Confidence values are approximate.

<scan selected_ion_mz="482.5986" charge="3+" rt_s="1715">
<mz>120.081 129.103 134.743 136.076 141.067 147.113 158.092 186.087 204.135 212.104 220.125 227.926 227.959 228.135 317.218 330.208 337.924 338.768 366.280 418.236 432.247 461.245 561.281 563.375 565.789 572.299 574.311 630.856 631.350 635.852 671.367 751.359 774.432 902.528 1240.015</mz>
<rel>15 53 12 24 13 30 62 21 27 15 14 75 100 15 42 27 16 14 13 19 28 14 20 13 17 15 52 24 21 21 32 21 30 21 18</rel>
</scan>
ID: NAINMKDVKDLGK [99%]
Modified residues: none
Elemental formula: C61H108N18O20S
Calculated monoisotopic mass: 1444.7708 Da
Precursor error: +2.2 ppm
Bond coverage: 9 of 12
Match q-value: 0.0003
Neutral mass: 1444.774 Da
Order not shown by the fragments: N1-A2, N4-M5, V8-K9
Peak annotations: 129.10 (y1-H2O), 147.11 (y1), 158.09 (a2), 186.09 (b2), 204.14 (y2), 228.14 (int. IN), 317.22 (y3), 330.21 (y6^2+), 432.25 (y4), 574.31 (y10^2+), 630.86 (y11^2+), 774.43 (y7), 902.53 (y8)

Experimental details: Species listed for the study: Mus musculus and Heterocephalus glaber. Sample conditions: extract: in-gel tryptic digest. Proteins were digested with trypsin. These are HCD spectra acquired on Orbitrap Exploris 480.